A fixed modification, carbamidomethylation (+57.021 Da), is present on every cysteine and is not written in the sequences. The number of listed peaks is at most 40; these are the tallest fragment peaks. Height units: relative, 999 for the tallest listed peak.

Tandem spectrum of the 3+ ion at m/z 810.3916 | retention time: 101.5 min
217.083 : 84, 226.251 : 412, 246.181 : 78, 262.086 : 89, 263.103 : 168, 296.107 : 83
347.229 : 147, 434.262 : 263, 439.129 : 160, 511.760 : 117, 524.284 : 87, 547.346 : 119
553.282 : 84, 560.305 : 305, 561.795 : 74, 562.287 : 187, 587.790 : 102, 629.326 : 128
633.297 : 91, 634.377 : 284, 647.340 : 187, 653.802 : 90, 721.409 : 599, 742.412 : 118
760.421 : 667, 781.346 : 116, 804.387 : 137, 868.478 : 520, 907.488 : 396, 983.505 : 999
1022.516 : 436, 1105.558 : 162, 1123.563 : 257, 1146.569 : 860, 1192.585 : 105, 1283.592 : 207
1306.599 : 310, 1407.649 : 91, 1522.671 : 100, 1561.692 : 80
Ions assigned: 246.181 is y2 +VK | 347.229 is y3 +T | 434.262 is y4 +S | 547.346 is y5 +L | 634.377 is y6 +S | 721.409 is y7 +S | 868.478 is y8 +F | 983.505 is y9 +D | 1146.569 is y10 +Y | 1306.599 is y11 +C | 653.802 is y11^2 | 1407.649 is y12 +T | 1522.671 is y13 +D | 560.305 is b6 | 647.340 is b7 +S | 760.421 is b8 +L | 907.488 is b9 +F | 1022.516 is b10 +D | 511.760 is b10^2 | 1123.563 is b11 +T | 562.287 is b11^2 | 1283.592 is b12 +C | 1561.692 is b14 +YD | 781.346 is b14^2 | 629.326 is b7-H2O | 742.412 is b8-H2O | 1105.558 is b11-H2O | 553.282 is b11-H2O^2 | 633.297 is b12-H2O^2 | 804.387 is parent-H2O^3 | 217.083 is int. DT | 262.086 is int. TC | 263.103 is int. FD | 439.129 is int. CYD
Hits:
- KGSSSISLFDTCYDFSSLSTVK	0.99
Calculated monoisotopic mass: 2428.1468 Da; Error: +2.5 ppm; Intensity explained: 91%; Cleavages seen: 15 of 21; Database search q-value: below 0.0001; Measured neutral mass: 2428.153 Da

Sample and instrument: The sample analysed here came from Arabidopsis thaliana. Sample details: strain: Col-0; genotype: wild type; material: shoot; treatment: abscisic acid (ABA); dose: 50 µM; time: 90 min; extract: phosphopeptide enrichment (HAMMOC). The peptides come from proteins digested with trypsin. The spectra come from Q Exactive, and fragmentation was by HCD.